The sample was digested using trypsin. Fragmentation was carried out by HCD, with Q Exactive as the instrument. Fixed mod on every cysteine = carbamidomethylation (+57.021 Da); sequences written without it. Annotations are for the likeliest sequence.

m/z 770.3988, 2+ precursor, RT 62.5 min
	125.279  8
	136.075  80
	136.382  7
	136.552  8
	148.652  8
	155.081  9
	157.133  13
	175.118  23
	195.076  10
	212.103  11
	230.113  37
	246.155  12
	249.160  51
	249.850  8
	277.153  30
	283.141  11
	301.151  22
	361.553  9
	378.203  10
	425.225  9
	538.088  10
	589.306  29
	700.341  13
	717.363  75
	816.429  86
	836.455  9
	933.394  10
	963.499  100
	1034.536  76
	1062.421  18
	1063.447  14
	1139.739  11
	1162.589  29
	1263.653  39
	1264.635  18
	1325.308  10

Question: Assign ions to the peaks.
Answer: {"y1": 175.12, "y2": 246.16, "y5": 589.31, "y6": 717.36, "y7": 816.43, "y8": 963.50, "y9": 1034.54, "y10": 1162.59, "y11": 1263.65, "b2": 277.15, "b3": 378.20, "y6-NH3": 700.34, "a2": 249.16, "internal TQ-H2O": 212.10, "internal TQ": 230.11, "internal TQA-H2O": 283.14, "internal TQA": 301.15, "imm(Y)": 136.08}

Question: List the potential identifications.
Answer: LYTQAFVQNTQAR
Confidence: 99%

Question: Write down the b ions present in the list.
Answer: b2 and b3.

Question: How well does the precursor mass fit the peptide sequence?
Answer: The calculated value is m/z 770.3993, and the resulting error is -0.7 ppm.

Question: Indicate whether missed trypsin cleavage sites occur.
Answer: No, none.